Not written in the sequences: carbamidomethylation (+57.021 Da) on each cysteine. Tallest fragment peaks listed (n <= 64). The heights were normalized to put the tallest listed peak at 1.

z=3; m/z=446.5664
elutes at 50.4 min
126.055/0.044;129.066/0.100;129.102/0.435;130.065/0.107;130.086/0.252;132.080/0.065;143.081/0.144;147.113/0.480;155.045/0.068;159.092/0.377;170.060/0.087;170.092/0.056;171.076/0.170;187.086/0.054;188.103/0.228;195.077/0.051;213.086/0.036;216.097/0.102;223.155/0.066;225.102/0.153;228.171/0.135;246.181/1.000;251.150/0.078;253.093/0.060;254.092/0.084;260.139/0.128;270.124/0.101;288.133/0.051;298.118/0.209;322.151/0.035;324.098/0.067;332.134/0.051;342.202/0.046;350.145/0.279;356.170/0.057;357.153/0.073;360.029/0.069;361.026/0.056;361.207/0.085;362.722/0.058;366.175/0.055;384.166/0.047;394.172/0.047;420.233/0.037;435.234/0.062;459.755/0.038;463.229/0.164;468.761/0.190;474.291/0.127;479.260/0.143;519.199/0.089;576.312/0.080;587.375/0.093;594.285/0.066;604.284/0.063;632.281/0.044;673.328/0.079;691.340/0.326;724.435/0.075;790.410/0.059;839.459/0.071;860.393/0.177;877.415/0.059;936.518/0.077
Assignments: y1-H2O at 129.102 | y1-NH3 at 130.086 | y1 at 147.113 | W immonium at 159.092 | a2 at 188.103 | int. PD at 213.086 | b2 at 216.097 | int. HI-CO at 223.155 | int. DH-CO at 225.102 | y2-H2O at 228.171 | y2 at 246.181 | int. HI at 251.150 | int. DH at 253.093 | int. TW-CO at 260.139 | int. TW-H2O at 270.124 | int. TW at 288.133 | int. IID at 342.202 | int. PDH at 350.145 | y3 at 361.207 | y6^2 at 362.722 | int. DHI at 366.175 | b3-H2O at 384.166 | y7^2 at 420.233 | y8-H2O^2 at 459.755 | int. PDHI at 463.229 | y8^2 at 468.761 | y4 at 474.291 | int. DHII at 479.260 | int. PDHII at 576.312 | y5 at 587.375 | int. PDHIID at 691.340 | y6 at 724.435 | y7 at 839.459 | y8 at 936.518
Top candidate: NTWPDHIIDVK
Estimated probability: 99%
Molecular formula: C61H92N16O18 | Monoisotopic mass: 1336.6776 Da | Bond coverage: 9 of 10 | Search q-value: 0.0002 | Protein: Probable carboxylic ester hydrolase LipM (lipM, Q50681) | Species: Mycobacterium tuberculosis | Order not fixed by the main ion series: N1-T2

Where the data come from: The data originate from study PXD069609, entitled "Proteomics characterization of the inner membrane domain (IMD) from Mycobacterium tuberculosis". Sample organism: Mycobacterium tuberculosis TBR27. Recorded for this sample: material: inner membrane domain fraction; medium: Middlebrook 7H9 with OADC. Protein digestion was performed with trypsin. Which instrument? Q Exactive.